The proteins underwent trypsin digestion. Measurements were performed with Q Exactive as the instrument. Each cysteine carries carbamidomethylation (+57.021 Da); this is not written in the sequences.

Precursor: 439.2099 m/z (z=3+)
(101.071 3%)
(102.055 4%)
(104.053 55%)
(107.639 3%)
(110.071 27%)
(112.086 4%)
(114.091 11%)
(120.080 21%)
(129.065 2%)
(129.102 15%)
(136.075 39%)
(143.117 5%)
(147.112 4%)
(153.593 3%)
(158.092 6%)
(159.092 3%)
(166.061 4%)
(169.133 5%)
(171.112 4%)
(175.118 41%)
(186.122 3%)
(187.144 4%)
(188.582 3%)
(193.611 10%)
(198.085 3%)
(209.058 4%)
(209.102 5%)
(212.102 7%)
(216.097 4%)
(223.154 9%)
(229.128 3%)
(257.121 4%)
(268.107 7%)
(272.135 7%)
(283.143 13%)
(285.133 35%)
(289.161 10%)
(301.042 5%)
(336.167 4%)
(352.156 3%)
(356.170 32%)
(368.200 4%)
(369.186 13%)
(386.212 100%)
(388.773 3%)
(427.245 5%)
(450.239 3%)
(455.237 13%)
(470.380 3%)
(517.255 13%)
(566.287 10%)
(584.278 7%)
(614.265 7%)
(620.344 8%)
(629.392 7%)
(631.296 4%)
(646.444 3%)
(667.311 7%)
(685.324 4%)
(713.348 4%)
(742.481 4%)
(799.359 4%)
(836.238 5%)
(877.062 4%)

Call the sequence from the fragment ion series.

For precursor m/z 439.2099 and charge 3+: neutral mass 1314.608 Da.

Reading the y ions from the C-terminus, with water plus a proton (19.018) as the start:
y1 175.118: +156.100 = R
y2 289.161: +114.043 = N
y3 386.212: +97.051 = P
y4 517.255: +131.043 = M
y5 631.296: +114.041 = N
Last y ion to MH+: 684.32 = a stretch of undetermined residues

The b series is read from the N-terminus and starts from a proton (1.007):
b2 285.133: +284.126 = a gap (could be F + H, in either order)
b3 356.170: +71.037 = A
b4 455.237: +99.067 = V
b5 584.278: +129.041 = E
b6 685.324: +101.046 = T
b7 799.359: +114.035 = N

The steps fix {284.126}AVETNMPNR, where a mass stands for residues that they leave open.

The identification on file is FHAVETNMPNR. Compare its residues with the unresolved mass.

FH weighs 284.127, for the gap of 284.126.
Calculated mass 1314.614 Da; observed 1314.608 Da.

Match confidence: 0.99
Annotated peaks:
* 102.055 = E immonium
* 104.053 = M immonium
* 110.071 = H immonium
* 112.086 = R-17 immonium
* 120.080 = F immonium
* 143.117 = int. AV-28
* 158.092 = y1-17
* 171.112 = int. AV
* 175.118 = y1
* 193.611 = y3^2
* 198.085 = int. TN-18
* 209.102 = int. HA
* 212.102 = int. PN
* 216.097 = int. TN
* 272.135 = y2-17
* 285.133 = b2
* 289.161 = y2
* 356.170 = b3
* 368.200 = y3-18
* 369.186 = y3-17
* 386.212 = y3
* 427.245 = a4
* 455.237 = b4
* 517.255 = y4
* 584.278 = b5
* 614.265 = y5-17
* 631.296 = y5
* 667.311 = b6-18
* 685.324 = b6
* 799.359 = b7